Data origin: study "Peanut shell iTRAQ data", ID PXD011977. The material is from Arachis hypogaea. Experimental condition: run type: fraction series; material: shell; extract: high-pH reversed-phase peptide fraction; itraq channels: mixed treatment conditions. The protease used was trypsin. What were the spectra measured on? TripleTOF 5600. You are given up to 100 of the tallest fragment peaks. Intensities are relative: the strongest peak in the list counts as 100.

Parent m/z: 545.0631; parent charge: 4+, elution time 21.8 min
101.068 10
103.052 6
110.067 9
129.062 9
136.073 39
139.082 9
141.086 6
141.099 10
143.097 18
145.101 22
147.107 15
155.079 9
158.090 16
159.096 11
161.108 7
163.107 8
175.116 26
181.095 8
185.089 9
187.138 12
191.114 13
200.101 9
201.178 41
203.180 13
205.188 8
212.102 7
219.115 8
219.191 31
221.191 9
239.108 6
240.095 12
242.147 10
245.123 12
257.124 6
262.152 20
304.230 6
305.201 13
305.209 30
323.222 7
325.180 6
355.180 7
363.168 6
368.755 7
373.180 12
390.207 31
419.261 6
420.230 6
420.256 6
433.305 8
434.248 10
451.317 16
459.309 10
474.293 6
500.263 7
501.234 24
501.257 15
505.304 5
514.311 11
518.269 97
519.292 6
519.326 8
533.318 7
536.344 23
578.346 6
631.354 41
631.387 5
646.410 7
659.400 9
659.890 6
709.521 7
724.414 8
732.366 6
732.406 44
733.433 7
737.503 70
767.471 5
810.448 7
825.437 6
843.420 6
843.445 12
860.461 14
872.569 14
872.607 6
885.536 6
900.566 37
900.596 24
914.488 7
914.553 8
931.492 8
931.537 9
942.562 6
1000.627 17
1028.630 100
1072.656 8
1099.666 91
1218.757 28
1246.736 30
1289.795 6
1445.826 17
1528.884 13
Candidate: (+304.21)-K(+304.21)YQAFAQTLQQSR (0.99)
Formula: C83[13C]14H157N27[15N]2O27
Calculated monoisotopic mass: 2176.2214 Da
Error: +0.9 ppm
Bond coverage: 12 of 12
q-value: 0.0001
Order not shown by the fragments: none
Explained peaks: [(136.073, "immonium Y"), (158.090, "y1-NH3"), (175.116, "y1"), (200.101, "internal-QA"), (242.147, "internal-LQ"), (245.123, "y2-NH3"), (257.124, "internal-QQ"), (262.152, "y2"), (305.209, "tag ion"), (373.180, "y3-NH3"), (390.207, "y3"), (500.263, "y4-H2O"), (501.234, "y4-NH3"), (518.269, "y4"), (631.354, "y5"), (659.400, "b6^2"), (709.521, "a1"), (732.406, "y6"), (737.503, "b1"), (843.420, "y7-NH3"), (860.461, "y7"), (872.569, "a2"), (900.566, "b2"), (931.492, "y8"), (1000.627, "a3"), (1028.630, "b3"), (1099.666, "b4"), (1246.736, "b5"), (1445.826, "b7"), (1528.884, "b8-H2O")]